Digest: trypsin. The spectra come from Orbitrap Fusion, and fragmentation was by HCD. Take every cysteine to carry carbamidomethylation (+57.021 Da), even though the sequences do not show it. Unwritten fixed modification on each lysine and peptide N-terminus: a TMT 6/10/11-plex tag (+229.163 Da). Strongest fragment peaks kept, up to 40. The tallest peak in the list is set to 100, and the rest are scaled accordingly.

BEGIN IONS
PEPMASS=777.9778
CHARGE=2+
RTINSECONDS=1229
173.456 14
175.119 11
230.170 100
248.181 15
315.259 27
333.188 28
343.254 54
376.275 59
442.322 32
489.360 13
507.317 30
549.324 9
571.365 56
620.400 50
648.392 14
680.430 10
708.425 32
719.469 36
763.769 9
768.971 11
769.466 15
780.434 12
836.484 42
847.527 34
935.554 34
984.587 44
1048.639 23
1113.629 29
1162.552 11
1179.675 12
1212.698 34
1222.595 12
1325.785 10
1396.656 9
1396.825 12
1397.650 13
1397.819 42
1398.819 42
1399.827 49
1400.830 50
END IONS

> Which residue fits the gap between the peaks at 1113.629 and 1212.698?
The spacing comes out at 99.069. That corresponds to valine (V), residue mass 99.068.

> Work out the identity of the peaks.
* 230.17 = tag ion
* 315.26 = a(1)+
* 343.25 = b(1)+
* 376.28 = y(1)+
* 442.32 = b(2)+
* 507.32 = y(2)+
* 571.37 = b(3)+
* 620.40 = y(3)+
* 680.43 = a(4)+
* 708.43 = b(4)+
* 719.47 = y(4)+
* 768.97 = precursor-H2O++
* 769.47 = precursor-NH3++
* 836.48 = b(5)+
* 847.53 = y(5)+
* 935.55 = b(6)+
* 984.59 = y(6)+
* 1048.64 = b(7)+
* 1113.63 = y(7)+
* 1179.68 = b(8)+
* 1212.70 = y(8)+

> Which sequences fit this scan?
#1 IVEHQVLMK 99%

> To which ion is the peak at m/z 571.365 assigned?
Peak m/z 571.365 -> b(3)+: the first 3 residues (IVE), charge 1+.

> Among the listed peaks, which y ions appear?
y1, y2, y3, y4, y5, y6, y7 and y8.

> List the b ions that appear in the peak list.
b1, b2, b3, b4, b5, b6, b7 and b8.

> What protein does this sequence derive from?
Calcium/calmodulin-dependent protein kinase type IV (CAMK4, Q16566), residues 191 to 199.